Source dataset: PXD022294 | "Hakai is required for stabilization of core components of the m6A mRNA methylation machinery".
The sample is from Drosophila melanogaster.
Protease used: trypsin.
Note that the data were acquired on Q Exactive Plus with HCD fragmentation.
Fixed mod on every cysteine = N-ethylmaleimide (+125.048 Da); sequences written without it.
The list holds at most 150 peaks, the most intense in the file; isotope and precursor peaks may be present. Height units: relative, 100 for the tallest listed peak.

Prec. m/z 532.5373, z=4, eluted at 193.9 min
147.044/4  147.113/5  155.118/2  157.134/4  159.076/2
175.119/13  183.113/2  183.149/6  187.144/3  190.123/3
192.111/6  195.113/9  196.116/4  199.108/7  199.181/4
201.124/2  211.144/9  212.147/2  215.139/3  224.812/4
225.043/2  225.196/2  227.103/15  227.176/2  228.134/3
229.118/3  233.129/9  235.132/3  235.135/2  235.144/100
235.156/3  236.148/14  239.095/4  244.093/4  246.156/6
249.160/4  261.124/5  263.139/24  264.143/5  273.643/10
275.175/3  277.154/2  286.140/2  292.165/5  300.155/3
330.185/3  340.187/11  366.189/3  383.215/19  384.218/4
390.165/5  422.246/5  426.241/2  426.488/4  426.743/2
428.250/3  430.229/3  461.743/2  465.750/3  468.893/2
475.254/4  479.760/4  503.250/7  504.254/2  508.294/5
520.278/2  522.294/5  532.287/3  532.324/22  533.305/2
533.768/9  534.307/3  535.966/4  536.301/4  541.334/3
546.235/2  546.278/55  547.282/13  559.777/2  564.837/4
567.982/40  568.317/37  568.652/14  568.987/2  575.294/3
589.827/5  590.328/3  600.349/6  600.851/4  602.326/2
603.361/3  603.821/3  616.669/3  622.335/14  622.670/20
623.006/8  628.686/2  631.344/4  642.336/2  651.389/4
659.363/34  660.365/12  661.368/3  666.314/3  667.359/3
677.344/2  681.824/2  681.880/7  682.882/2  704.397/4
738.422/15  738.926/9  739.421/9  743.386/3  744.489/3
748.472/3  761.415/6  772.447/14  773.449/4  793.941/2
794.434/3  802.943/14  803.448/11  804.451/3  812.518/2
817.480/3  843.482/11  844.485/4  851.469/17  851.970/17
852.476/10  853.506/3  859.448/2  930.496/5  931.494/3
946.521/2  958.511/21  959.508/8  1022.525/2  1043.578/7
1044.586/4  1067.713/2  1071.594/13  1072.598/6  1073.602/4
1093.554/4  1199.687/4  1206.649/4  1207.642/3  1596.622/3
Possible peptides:
1) YVYPELYKIDALIYHAR | 0.99
Modifications: none
Precursor mass error: +0.0 ppm
Share of listed intensity explained: 74%
Cleavages seen: 15 of 16
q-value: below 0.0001
Observed mass: 2126.120 Da
Stretches of unproven order: Y1-V2
Fragment matches: {"235.14": "a2", "546.28": "y4", "567.98": "y14(3+)", "568.32": "y14(3+)+i", "659.36": "y5", "263.14": "b2", "958.51": "y8", "622.67": "y15(3+)+i", "383.22": "y3", "851.47": "y14(2+)", "851.97": "y14(2+)+i", "227.10": "internal PE", "738.42": "y12(2+)", "622.34": "y15(3+)", "802.94": "y13(2+)", "772.45": "y6", "236.15": "a2+i", "568.65": "y14(3+)+2i", "1071.59": "y9", "175.12": "y1", "547.28": "y4+i", "660.37": "y5+i", "843.48": "y7", "340.19": "internal PEL", "803.45": "y13(2+)+i", "273.64": "y4(2+)", "852.48": "y14(2+)+2i", "738.93": "y12(2+)+i", "739.42": "y12(2+)+2i", "233.13": "internal YP-28", "959.51": "y8+i", "623.01": "y15(3+)+2i", "503.25": "internal YPEL", "681.88": "y11(2+)", "199.11": "internal PE-28", "192.11": "y3(2+)", "246.16": "y2", "1072.60": "y9+i", "600.35": "y10(2+)", "422.25": "y7(2+)", "261.12": "internal YP", "292.17": "internal YK", "264.14": "b2+i", "390.17": "internal YPE", "600.85": "y10(2+)+i", "1199.69": "y10", "249.16": "internal LY-28", "844.49": "y7+i", "426.49": "y14(4+)+i", "631.34": "internal PELYK", "199.18": "internal LI-28", "479.76": "y8(2+)", "384.22": "y3+i", "773.45": "y6+i", "1073.60": "y9+2i", "300.16": "internal IDA", "794.43": "y13-17(2+)", "330.19": "y5(2+)", "229.12": "internal ID", "366.19": "y3-17", "428.25": "internal KIDA", "661.37": "y5+2i", "227.18": "internal LI", "426.24": "y14(4+)", "520.28": "internal YKID", "642.34": "y5-17", "504.25": "internal YPEL+i", "568.99": "y14(3+)+3i", "426.74": "y14(4+)+2i", "793.94": "y13-18(2+)", "277.15": "internal LY", "201.12": "internal ID-28"}